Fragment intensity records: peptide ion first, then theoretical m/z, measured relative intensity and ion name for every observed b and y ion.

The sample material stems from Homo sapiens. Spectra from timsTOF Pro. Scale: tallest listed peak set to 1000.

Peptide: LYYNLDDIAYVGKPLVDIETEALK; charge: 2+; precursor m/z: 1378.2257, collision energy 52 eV
[1355.778,385] <y12>
[1227.683,885] <y11>
[1010.483,385] <b8>
[897.399,461] <b7>
[803.451,846] <y7>
[690.367,885] <y6>
[667.345,1000] <b5>
[561.324,846] <y5>

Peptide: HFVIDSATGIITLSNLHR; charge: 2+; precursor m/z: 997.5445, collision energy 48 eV
[840.469,730] <y7>
[770.383,1000] <b7>
[626.337,762] <y5>
[612.314,508] <b5>
[539.305,413] <y4>
[497.287,635] <b4>
[425.262,190] <y3>
[384.203,349] <b3>
[285.135,460] <b2>

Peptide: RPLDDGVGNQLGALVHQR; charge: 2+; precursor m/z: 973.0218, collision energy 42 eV
[1463.771,247] <y14>
[1348.744,462] <y13>
[1135.633,333] <y10>
[924.453,108] <b9>
[597.299,1000] <b5>
[482.272,645] <b4>
[303.178,323] <y2>
[254.161,731] <b2>

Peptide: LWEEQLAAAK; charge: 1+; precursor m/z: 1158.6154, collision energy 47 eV
[1012.510,68] <b9>
[941.473,142] <b8>
[870.436,182] <b7>
[799.398,162] <b6>
[730.409,453] <y7>
[686.314,311] <b5>
[601.367,74] <y6>
[473.308,284] <y5>
[429.213,176] <b3>
[360.224,1000] <y4>